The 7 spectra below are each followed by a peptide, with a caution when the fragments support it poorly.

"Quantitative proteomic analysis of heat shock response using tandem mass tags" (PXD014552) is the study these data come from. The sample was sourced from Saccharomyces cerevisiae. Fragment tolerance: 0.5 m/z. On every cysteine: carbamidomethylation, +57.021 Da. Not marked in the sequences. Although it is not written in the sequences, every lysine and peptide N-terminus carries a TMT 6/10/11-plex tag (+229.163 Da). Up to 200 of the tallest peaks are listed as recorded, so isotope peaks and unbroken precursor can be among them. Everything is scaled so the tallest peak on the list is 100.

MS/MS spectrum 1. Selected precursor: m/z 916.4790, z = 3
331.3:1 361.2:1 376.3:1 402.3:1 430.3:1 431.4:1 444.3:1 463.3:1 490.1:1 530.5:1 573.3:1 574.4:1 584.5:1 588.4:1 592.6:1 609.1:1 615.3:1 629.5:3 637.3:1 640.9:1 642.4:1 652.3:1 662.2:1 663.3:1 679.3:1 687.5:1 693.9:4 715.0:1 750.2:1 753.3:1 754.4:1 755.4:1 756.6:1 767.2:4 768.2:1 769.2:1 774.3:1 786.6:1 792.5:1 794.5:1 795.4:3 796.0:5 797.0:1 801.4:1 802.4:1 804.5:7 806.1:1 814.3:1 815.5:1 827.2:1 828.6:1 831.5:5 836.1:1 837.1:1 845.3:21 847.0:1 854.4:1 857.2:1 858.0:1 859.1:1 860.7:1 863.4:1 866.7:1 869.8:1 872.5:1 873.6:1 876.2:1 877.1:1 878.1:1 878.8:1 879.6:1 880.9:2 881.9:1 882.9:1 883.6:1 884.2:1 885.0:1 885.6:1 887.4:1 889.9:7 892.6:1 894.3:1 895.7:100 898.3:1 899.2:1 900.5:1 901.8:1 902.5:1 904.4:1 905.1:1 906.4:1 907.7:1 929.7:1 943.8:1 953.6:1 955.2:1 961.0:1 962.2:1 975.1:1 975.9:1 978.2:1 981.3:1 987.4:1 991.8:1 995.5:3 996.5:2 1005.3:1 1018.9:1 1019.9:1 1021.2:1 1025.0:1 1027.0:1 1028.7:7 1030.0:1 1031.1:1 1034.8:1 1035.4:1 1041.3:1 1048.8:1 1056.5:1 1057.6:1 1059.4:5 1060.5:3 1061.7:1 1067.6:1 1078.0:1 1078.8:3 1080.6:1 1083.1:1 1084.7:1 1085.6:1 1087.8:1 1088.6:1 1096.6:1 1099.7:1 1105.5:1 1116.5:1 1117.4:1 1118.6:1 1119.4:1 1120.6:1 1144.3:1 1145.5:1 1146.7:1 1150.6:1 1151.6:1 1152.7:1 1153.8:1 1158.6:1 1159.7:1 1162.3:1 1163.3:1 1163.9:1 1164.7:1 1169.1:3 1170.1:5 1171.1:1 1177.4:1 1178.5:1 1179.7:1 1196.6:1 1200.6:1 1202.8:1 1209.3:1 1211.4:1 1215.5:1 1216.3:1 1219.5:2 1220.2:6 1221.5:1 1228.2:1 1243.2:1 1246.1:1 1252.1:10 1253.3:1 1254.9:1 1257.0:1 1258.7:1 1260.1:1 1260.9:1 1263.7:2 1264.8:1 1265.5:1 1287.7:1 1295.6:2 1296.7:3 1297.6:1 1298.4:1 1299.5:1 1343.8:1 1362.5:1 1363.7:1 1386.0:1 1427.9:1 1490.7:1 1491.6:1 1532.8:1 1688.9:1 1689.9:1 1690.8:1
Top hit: not identified

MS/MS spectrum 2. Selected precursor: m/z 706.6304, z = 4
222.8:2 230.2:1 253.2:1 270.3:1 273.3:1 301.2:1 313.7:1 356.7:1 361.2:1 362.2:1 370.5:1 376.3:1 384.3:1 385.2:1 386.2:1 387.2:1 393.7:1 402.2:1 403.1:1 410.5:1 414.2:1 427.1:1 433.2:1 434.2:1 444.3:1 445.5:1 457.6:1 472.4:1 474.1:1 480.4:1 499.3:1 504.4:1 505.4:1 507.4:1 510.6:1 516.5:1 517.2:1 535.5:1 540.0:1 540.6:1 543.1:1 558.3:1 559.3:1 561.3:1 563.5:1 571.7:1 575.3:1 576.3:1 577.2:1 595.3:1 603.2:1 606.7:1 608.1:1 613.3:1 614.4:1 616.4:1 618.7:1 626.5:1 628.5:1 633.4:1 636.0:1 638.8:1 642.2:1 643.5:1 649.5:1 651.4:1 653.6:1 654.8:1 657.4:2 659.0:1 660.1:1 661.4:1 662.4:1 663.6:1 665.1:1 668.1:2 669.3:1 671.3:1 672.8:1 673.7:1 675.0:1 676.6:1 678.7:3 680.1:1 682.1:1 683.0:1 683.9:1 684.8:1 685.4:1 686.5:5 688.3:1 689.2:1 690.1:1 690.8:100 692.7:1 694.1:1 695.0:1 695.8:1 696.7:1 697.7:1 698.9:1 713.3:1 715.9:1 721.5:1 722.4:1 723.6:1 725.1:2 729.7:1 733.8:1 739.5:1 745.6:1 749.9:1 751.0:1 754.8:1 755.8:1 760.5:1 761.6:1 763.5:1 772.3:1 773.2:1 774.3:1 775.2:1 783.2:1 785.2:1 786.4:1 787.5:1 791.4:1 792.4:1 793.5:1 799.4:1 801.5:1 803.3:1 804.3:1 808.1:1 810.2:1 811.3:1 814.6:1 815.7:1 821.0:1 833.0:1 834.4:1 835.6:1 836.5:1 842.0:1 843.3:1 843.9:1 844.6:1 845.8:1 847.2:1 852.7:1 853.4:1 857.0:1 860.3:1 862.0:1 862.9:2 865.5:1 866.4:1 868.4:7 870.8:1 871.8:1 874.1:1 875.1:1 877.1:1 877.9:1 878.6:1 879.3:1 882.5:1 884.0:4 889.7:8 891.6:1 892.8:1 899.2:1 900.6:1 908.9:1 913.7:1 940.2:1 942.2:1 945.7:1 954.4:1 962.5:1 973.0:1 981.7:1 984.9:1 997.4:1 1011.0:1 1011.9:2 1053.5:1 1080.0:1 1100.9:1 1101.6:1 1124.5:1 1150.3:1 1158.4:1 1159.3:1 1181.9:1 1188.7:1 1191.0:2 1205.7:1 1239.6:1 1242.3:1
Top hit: none found

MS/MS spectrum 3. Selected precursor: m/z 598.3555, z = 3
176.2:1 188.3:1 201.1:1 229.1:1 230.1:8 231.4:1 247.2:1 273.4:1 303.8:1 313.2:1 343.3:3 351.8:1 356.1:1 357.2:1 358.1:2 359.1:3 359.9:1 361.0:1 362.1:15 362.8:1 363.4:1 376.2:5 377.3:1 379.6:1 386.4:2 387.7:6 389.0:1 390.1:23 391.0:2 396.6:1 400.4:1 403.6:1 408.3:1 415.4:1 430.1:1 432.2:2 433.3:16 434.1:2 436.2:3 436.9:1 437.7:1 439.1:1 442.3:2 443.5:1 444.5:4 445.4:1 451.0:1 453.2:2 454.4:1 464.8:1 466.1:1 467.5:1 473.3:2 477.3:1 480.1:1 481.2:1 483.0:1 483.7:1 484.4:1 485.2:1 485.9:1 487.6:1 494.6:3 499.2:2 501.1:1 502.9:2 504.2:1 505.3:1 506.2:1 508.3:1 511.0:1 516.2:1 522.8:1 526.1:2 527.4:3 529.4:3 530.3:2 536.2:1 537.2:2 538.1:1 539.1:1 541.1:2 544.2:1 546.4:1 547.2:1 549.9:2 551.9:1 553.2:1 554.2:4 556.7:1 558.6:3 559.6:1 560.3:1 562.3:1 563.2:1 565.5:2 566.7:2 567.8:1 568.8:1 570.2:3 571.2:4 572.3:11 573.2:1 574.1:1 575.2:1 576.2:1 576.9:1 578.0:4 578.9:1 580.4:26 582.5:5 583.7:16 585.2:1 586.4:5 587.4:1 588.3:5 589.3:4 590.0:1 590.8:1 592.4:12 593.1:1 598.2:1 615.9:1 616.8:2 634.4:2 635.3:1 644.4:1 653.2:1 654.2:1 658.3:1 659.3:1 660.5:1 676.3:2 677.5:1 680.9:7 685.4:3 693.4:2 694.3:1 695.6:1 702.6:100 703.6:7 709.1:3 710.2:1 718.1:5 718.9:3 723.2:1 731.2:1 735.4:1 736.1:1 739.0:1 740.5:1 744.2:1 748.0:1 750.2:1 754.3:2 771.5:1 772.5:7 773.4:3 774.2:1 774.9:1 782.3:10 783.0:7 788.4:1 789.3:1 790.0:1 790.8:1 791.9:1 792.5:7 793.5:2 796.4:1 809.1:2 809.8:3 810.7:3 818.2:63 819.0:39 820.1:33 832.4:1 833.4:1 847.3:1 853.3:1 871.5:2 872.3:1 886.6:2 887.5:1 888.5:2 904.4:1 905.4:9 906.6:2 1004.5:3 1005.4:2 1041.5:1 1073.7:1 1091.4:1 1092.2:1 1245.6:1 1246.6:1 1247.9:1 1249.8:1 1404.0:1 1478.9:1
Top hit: CPFTGLVSIRGK 99%
Elemental formula: C75[13C]8H139N19[15N]2O20S | Monoisotopic mass: 1792.0435 Da | Precursor mass error: +0.6 ppm | Bond coverage: 7 of 11
Identified fragments:
mz,ion
362.1,a(1)
376.2,y(1)
377.3,y(1) M+1
390.1,b(1)
391.0,b(1) M+1
433.3,y(2)
434.1,y(2) M+1
453.2,b(6)++
502.9,b(7)++
537.2,b(8)-H2O++
572.3,y(3)-NH3
573.2,y(3)-NH3 M+1
580.4,y(9)++
592.4,prec-H2O+++
680.9,b(10)++
685.4,y(4)-NH3
702.6,y(4) or y(11)++
772.5,y(5)-NH3
773.4,y(5)-NH3 M+1
792.5,b(5)
793.5,b(5) M+1
871.5,y(6)-NH3
905.4,b(6)
906.6,b(6) M+1
1004.5,b(7)
1005.4,b(7) M+1

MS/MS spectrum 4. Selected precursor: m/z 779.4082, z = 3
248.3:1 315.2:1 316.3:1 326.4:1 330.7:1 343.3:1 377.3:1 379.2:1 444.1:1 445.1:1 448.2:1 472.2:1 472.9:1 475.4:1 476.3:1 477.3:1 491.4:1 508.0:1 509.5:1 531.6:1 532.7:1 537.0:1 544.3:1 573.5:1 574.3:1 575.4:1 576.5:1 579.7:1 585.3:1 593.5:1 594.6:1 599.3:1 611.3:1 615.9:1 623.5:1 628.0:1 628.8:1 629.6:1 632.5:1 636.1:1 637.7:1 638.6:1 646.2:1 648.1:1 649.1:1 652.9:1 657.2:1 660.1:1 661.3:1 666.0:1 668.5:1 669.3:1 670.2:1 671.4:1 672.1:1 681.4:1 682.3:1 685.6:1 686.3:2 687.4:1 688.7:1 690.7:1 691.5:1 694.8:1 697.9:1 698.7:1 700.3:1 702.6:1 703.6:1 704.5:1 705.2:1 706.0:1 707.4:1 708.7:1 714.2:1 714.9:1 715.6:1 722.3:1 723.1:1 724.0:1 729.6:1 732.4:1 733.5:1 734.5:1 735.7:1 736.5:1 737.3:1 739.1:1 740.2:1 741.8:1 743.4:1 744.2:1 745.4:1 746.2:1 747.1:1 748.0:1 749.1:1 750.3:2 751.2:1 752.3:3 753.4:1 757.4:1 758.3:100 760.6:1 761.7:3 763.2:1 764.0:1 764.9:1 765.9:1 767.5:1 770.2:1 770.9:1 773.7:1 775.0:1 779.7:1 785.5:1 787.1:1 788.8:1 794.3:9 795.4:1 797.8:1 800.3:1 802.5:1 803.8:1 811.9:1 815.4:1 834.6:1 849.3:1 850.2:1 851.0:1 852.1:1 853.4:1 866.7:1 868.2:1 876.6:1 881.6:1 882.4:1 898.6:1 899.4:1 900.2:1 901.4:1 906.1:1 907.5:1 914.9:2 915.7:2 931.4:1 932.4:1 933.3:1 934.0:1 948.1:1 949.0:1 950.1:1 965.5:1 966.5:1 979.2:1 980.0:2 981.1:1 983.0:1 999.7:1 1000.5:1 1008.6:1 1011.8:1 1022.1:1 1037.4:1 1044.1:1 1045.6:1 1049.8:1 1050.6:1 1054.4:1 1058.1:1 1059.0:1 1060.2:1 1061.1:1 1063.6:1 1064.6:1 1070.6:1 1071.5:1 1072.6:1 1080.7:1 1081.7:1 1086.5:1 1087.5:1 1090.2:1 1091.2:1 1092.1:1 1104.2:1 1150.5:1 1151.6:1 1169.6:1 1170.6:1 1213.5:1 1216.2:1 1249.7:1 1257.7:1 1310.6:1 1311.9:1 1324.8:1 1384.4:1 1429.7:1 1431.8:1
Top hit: no confident match

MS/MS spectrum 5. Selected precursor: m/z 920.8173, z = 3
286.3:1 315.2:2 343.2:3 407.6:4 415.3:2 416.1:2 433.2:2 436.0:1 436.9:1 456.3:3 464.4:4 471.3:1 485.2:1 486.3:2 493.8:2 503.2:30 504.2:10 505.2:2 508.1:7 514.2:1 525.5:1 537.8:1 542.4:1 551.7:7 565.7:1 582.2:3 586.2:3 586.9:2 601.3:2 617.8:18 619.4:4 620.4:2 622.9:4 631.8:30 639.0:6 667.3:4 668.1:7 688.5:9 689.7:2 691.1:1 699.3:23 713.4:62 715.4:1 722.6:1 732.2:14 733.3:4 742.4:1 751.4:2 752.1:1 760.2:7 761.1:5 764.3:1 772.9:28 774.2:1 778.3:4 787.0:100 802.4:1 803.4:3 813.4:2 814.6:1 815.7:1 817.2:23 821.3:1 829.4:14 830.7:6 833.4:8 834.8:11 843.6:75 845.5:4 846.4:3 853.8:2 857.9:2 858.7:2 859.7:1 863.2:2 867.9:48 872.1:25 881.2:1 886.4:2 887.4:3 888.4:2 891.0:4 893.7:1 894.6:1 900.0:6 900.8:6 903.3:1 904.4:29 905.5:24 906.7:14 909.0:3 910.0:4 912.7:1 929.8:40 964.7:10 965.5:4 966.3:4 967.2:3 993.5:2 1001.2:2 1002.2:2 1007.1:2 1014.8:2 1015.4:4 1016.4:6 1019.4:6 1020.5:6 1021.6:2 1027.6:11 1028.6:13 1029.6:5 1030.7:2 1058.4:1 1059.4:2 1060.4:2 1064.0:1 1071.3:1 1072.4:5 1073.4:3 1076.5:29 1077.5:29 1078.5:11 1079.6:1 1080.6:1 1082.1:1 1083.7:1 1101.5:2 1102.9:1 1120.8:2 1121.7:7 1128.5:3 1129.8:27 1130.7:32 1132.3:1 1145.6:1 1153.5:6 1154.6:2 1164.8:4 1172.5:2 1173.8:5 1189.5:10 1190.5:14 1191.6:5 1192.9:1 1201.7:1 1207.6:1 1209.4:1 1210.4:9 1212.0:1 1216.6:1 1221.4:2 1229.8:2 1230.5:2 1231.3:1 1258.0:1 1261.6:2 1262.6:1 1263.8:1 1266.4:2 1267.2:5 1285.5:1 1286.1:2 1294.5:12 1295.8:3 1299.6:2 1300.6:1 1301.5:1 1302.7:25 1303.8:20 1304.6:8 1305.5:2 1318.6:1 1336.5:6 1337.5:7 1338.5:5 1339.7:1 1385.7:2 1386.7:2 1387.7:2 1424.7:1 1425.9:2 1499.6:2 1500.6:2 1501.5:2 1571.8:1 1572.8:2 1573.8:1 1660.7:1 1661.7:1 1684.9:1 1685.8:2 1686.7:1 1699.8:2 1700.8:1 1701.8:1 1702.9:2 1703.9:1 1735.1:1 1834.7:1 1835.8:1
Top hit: LLKNSSCYFLGDATNDSLQR 99%
Elemental formula: C114[13C]8H196N30[15N]2O38S | Monoisotopic mass: 2759.4318 Da | Precursor mass error: -0.6 ppm | Bond coverage: 14 of 19 | Protein: Threonine--tRNA ligase, cytoplasmic (THS1, P04801)
Identified fragments:
mz,ion
343.2,b(1)
456.3,b(2)
503.2,y(4)
504.2,y(4) M+1
631.8,b(7)++
732.2,y(6)
733.3,y(6) M+1
813.4,b(3)
814.6,b(3) M+1
833.4,y(7)
886.4,y(8)-H2O
887.4,y(8)-NH3
888.4,y(8)-NH3 M+1
904.4,y(8)
964.7,b(13)++
1019.4,y(9)
1076.5,y(10)
1101.5,b(6)
1129.8,b(16)++
1189.5,y(11)
1229.8,b(18)++
1336.5,y(12)
1499.6,y(13)
1500.6,y(13) M+1

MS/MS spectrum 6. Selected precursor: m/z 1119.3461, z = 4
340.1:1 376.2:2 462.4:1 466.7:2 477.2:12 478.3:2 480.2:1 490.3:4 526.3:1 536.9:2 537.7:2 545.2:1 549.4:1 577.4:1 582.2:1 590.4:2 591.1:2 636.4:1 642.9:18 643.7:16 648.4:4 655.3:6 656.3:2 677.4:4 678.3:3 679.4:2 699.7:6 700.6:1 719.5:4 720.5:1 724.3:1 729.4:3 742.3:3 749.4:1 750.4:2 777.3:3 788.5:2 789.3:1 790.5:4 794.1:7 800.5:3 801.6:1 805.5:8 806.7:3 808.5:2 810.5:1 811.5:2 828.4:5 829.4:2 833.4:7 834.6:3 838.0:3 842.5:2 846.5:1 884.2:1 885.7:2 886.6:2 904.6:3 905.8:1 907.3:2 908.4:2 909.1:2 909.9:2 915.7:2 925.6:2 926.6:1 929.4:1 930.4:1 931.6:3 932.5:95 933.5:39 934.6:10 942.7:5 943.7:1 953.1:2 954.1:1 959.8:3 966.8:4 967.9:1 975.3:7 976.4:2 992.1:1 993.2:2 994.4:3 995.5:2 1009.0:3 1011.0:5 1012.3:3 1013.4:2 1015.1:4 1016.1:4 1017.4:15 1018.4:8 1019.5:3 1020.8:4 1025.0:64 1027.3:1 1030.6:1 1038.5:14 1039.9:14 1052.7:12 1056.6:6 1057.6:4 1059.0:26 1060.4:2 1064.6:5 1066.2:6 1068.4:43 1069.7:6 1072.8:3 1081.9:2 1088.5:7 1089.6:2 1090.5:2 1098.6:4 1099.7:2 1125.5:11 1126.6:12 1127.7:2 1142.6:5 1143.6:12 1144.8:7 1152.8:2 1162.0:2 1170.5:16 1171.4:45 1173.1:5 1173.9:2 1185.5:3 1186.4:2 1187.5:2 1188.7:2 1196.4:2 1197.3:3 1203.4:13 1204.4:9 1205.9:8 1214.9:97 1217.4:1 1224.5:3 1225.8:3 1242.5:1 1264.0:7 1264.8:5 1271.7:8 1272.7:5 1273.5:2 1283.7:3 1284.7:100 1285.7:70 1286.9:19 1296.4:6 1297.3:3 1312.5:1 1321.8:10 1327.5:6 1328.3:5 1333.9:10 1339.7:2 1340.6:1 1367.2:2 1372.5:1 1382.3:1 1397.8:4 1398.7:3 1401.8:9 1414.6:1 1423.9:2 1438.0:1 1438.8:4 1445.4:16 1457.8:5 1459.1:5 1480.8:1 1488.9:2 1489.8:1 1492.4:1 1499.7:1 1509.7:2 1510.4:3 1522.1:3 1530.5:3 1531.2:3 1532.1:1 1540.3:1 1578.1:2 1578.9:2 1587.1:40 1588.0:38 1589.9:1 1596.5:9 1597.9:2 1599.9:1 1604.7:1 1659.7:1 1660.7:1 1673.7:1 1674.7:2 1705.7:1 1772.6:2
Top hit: IFSAANVPIEWESCDVSPIFVNGLTTIPDPAVQSITK 99%
Elemental formula: C198[13C]8H323N45[15N]2O61S | Monoisotopic mass: 4473.3547 Da | Precursor mass error: +0.1 ppm | Bond coverage: 15 of 36 | Protein: Isocitrate dehydrogenase [NAD] subunit 2, mitochondrial (IDH2, P28241)
Identified fragments:
mz,ion
477.2,y(2)
478.3,y(2) M+1
490.3,b(2)
642.9,y(10)++
648.4,b(4)
677.4,y(4)
719.5,b(5)
720.5,b(5) M+1
805.5,y(5)
806.7,y(5) M+1
833.4,b(6)
834.6,b(6) M+1
904.6,y(6)
932.5,b(7)
933.5,b(7) M+1
1125.5,b(9)-NH3
1142.6,b(9)
1170.5,y(20)++ or y(9)-NH3
1264.0,y(22)++
1271.7,b(10)
1272.7,b(10) M+1
1284.7,y(10)
1285.7,y(10) M+1
1397.8,y(11)
1398.7,y(11) M+1
1457.8,b(11)
1587.1,b(27)-H2O++ or b(12)

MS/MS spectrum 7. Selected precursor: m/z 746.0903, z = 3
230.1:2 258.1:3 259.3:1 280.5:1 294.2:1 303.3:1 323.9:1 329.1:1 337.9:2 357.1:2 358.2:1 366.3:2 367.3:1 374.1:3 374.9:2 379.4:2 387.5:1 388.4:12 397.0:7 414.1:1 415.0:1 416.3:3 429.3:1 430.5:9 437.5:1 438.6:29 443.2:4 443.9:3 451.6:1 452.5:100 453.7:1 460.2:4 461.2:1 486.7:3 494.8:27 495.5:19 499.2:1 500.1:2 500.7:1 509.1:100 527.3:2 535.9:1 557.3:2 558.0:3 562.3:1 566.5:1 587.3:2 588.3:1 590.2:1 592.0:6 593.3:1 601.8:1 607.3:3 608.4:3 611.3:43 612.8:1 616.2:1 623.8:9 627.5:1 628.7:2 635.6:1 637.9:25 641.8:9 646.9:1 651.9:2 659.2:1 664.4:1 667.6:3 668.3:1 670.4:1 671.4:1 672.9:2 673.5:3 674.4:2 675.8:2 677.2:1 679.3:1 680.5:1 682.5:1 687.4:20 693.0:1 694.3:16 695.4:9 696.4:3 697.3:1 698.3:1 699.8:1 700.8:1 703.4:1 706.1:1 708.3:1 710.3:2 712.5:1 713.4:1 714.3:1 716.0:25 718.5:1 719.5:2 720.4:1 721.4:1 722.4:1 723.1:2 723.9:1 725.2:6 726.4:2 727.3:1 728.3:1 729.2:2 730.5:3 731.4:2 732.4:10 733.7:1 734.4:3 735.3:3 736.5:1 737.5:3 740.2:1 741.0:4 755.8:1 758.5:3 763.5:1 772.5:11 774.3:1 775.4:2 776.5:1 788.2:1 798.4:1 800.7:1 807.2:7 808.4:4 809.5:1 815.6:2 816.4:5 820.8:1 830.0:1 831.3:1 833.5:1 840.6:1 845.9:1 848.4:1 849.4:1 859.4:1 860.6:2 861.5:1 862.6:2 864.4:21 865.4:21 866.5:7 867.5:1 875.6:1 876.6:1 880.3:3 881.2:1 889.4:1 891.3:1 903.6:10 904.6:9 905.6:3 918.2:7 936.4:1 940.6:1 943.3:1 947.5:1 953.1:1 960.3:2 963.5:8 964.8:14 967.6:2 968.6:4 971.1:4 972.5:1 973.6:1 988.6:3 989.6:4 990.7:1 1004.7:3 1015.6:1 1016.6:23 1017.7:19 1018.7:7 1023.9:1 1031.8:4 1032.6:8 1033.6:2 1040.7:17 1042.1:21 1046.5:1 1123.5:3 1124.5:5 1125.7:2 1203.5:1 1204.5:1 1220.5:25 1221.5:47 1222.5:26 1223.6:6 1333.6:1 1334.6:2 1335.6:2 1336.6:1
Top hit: KSTQIPCVGISFGVER 99%
Elemental formula: C93[13C]8H168N24[15N]2O28S | Monoisotopic mass: 2235.2451 Da | Precursor mass error: +1.8 ppm | Bond coverage: 9 of 15 | Protein: Histidine--tRNA ligase, mitochondrial (HTS1, P07263)
Identified fragments:
mz,ion
388.4,b(3)++
452.5,b(4)++
460.2,y(4)
461.2,y(4) M+1
509.1,b(5)++
607.3,y(5)
637.9,b(7)++
694.3,y(6)
695.4,y(6) M+1
815.6,b(11)++
864.4,y(8)
903.6,b(4)
963.5,y(9)
1016.6,b(5)
1123.5,y(10)
1220.5,y(11)